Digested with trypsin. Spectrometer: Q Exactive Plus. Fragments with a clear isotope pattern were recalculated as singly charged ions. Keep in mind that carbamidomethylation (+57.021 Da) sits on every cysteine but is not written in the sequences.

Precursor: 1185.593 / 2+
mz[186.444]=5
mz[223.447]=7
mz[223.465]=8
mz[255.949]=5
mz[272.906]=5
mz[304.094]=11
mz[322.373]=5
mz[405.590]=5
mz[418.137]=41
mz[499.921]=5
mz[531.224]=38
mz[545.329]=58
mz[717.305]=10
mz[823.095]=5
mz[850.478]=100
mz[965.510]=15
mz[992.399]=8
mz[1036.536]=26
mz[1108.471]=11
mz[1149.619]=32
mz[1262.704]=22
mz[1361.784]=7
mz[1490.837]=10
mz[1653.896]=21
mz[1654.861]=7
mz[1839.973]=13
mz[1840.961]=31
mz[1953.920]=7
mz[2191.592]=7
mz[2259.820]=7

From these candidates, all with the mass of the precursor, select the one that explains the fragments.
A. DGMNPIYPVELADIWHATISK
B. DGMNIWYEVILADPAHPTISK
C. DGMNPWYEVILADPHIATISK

B, DGMNIWYEVILADPAHPTISK.

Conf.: very high
Interpreted peaks:
- 304.094: b3
- 418.137: b4
- 531.224: b5
- 545.329: y5
- 717.305: b6
- 850.478: y8
- 965.510: y9
- 992.399: b8-NH3
- 1036.536: y10
- 1108.471: b9
- 1149.619: y11
- 1262.704: y12
- 1361.784: y13
- 1490.837: y14
- 1653.896: y15
- 1839.973: y16